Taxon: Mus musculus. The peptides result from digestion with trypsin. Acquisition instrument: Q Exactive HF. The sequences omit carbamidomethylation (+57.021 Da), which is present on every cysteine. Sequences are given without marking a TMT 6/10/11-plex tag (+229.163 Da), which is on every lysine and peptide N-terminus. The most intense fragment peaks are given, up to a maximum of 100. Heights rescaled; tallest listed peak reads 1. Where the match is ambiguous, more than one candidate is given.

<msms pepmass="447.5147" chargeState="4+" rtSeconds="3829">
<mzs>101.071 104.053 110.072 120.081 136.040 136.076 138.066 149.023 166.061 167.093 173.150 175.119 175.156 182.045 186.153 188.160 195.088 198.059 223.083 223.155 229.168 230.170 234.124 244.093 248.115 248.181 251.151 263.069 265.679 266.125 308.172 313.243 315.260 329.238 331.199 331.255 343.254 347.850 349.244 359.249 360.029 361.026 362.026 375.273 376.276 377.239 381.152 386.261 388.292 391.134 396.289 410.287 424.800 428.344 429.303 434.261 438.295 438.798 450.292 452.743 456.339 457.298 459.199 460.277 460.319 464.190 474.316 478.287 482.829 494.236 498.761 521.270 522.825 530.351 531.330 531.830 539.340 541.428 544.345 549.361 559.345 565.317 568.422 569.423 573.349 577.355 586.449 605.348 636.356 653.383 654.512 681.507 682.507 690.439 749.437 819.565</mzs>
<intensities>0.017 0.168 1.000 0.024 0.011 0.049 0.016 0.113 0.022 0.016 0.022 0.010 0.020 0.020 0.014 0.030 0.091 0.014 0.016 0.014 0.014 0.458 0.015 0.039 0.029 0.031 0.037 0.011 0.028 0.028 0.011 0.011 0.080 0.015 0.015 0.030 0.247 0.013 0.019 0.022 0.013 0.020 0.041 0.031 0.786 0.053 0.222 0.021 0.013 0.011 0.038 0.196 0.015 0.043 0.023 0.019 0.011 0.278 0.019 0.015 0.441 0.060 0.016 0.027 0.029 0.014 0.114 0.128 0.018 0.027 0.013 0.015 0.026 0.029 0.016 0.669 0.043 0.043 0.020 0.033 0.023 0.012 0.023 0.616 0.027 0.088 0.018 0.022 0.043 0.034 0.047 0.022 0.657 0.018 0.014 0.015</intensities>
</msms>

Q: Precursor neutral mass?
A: 1786.030 Da. Working: subtract the proton mass 1.00728 from the m/z, then multiply by 4.

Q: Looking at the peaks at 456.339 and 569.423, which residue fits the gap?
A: They sit 113.084 apart, and that matches leucine or isoleucine (L/I) (residue mass 113.084).

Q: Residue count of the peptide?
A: It contains 12 residues.

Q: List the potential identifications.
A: LLLLHGADM[+15.9949]MAK
Probability: 85%
Could also be: LLLLHGADMM[+15.9949]AK 15%
The doubt is over which residue is modified.

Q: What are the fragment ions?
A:
M immonium	104.053
H immonium	110.072
int HG-CO	167.093
int HG	195.088
int LH-CO	223.155
intact tag	230.170
int GAD	244.093
int LH	251.151
int DM[+15.9949]	263.069
int HGA	266.125
int LHG	308.172
a1	315.260
b1	343.254
y1-NH3	359.249
y1	376.276
int HGAD	381.152
b5++	410.287
a2	428.344
y2-H2O	429.303
b6++	438.798
b2	456.339
b7++	474.316
b8-H2O++	522.825
b8++	531.830
a3	541.428
b3	569.423
b9++	605.348
a4	654.512
b4	682.507
b5	819.565

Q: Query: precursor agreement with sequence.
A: The mass error is +2.6 ppm, as the calculated m/z is 447.5135.

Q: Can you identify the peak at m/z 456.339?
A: What appears at m/z 456.339 is b2, namely the first 2 residues (LL), charge 1+.